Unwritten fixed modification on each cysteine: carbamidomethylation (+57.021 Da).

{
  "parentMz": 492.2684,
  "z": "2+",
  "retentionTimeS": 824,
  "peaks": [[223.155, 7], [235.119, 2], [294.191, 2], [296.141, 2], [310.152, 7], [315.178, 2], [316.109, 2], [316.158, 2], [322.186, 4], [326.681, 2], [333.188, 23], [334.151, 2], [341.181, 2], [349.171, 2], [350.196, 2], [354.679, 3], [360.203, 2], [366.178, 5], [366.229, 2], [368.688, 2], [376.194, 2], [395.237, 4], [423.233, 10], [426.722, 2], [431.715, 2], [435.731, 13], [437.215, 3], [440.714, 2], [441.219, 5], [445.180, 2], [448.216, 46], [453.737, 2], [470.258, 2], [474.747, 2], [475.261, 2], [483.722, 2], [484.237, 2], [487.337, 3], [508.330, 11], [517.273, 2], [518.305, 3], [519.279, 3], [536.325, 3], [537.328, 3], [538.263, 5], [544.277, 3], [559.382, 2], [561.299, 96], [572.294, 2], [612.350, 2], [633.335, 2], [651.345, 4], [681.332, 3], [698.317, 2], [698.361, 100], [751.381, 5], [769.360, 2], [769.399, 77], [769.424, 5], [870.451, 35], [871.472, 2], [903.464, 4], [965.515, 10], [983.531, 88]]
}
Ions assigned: 333.188 y3 +TGR, 448.216 y4 +D, 561.299 y5 +L, 698.361 y6 +H, 769.399 y7 +A, 870.451 y8 +T, 435.731 y8^2+, 423.233 b4, 536.325 b5 +L, 651.345 b6 +D, 315.178 y3-H2O, 316.158 y3-NH3, 544.277 y5-NH3, 681.332 y6-NH3, 751.381 y7-H2O, 376.194 y7-H2O^2+, 426.722 y8-H2O^2+, 518.305 b5-H2O, 633.335 b6-H2O, 983.531 p, 310.152 internal TAH, 322.186 internal AHL, 366.178 internal HLD, 437.215 internal AHLD
Sequences that fit:
1. LTAHLDTGR, 0.99
Formula: C41H70N14O14; Error: +2.7 ppm; Matched intensity: 82%; Cleavages seen: 6 of 8; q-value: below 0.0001; Source protein: Organic solvent tolerance-like N-terminal domain-containing protein (BruAb1_0152, Q57FM0); Precursor neutral mass: 982.522 Da

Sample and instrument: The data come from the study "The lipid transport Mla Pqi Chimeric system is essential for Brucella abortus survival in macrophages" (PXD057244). The biological source of the sample is Brucella abortus. Sample details: material: cell lysate; extract: Strep-tag affinity pull-down of MpcA (MagStrep XT beads). The protein sample was treated with trypsin for digestion. Instrument: timsTOF Pro.